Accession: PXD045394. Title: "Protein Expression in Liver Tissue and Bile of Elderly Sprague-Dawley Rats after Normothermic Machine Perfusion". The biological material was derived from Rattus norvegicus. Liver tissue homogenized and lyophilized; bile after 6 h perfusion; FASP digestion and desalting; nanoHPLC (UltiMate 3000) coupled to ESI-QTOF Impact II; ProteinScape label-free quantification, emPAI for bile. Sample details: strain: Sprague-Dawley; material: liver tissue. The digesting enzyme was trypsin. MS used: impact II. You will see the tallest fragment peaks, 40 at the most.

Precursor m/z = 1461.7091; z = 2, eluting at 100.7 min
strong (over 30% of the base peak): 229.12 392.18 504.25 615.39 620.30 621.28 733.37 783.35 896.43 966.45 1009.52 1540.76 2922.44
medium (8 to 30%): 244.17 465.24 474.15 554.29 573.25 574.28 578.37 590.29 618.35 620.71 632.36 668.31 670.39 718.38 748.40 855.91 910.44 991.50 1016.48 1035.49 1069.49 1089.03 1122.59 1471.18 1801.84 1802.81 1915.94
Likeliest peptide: LDYIDLYIIEMPMAFKPGEEFYPK (high)
PTMs: none
Calculated mass: 2921.4271 Da
Precursor mass error: -8.0 ppm
Protein: Aldo-keto reductase family 1 member D1 (Akr1d1, P31210)
Species: Rattus norvegicus
Residues whose order the peaks leave open: L1-D2, I4-D5, E10-M11, P12-K16, P17-E20, F21-Y22, P23-K24
What each peak is:
b2: 229.12
y2: 244.17
b3: 392.18
y4: 554.29
b5: 620.30
b6: 733.37
b7: 896.43
y8: 966.45
b8-H2O: 991.50
b8: 1009.52
b9: 1122.59
y13: 1540.76
parent: 2922.44